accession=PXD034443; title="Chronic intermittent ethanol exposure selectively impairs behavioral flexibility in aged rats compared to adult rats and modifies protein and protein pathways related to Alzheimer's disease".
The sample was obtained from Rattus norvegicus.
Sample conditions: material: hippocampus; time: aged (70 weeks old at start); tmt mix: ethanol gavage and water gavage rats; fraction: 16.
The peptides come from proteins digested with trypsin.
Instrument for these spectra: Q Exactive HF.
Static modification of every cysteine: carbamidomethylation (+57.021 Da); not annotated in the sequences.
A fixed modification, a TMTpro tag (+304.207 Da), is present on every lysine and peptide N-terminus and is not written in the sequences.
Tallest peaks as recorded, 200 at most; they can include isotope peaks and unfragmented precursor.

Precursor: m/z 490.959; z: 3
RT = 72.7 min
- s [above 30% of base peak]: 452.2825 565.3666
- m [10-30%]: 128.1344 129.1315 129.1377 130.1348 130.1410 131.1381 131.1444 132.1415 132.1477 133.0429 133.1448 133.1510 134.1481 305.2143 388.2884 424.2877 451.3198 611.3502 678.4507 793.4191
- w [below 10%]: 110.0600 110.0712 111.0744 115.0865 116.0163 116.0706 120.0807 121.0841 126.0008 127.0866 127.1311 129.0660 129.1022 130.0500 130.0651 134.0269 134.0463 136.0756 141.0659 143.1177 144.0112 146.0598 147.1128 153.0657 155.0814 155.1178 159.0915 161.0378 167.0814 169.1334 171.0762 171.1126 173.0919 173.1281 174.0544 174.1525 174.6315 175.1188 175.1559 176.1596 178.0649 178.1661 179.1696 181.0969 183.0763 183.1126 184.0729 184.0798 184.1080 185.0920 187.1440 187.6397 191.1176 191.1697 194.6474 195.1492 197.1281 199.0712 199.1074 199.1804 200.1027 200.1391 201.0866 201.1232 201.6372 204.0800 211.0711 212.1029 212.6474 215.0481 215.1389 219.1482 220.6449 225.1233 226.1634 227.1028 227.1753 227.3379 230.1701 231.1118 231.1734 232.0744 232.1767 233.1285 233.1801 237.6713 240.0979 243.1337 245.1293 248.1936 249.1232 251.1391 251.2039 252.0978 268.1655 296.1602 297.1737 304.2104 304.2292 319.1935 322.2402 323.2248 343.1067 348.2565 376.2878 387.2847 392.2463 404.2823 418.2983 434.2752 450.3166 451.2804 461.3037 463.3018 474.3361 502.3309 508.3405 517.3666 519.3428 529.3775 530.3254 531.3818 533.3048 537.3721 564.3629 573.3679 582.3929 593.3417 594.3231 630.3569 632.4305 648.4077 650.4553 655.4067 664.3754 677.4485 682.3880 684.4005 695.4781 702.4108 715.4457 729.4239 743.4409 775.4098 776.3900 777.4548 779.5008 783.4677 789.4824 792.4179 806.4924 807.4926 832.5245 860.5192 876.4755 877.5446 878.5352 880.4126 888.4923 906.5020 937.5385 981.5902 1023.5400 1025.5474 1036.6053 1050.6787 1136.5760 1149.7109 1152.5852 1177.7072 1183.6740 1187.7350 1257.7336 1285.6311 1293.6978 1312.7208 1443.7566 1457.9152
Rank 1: FLLE[Dehydrated]ACK
How sure: 75%
Other candidates: anything else 25%
Peak labels: 451.3198 is y1, 226.1634 is y1(2+), 611.3502 is y2, 682.3880 is y3, 793.4191 is y4, 906.5020 is y5, 452.2825 is b1, 565.3666 is b2, 678.4507 is b3, 789.4824 is b4, 860.5192 is b5, 593.3417 is y2-H2O, 594.3231 is y2-NH3, 664.3754 is y3-H2O, 775.4098 is y4-H2O, 776.3900 is y4-NH3, 888.4923 is y5-H2O, 424.2877 is a1, 537.3721 is a2, 650.4553 is a3, 832.5245 is a5, 155.0814 is int E[Dehydrated]A-CO, 183.0763 is int E[Dehydrated]A, 197.1281 is int LE[Dehydrated]-CO, 199.1804 is int LL-CO, 204.0800 is int AC-CO, 225.1233 is int LE[Dehydrated], 227.1753 is int LL, 232.0744 is int AC, 296.1602 is int LE[Dehydrated]A, 343.1067 is int E[Dehydrated]AC, 120.0807 is F immonium, 133.0429 is C(cam) immonium, 305.2143 is intact tag, 127.1311 is reporter ion, 128.1344 is reporter ion, 129.1315 is reporter ion, 129.1377 is reporter ion, 130.1348 is reporter ion, 130.1410 is reporter ion, 131.1381 is reporter ion, 131.1444 is reporter ion, 132.1415 is reporter ion, 132.1477 is reporter ion, 133.1448 is reporter ion, 133.1510 is reporter ion, 134.1481 is reporter ion, 121.0841 is F immonium iso1, 184.0798 is int E[Dehydrated]A iso1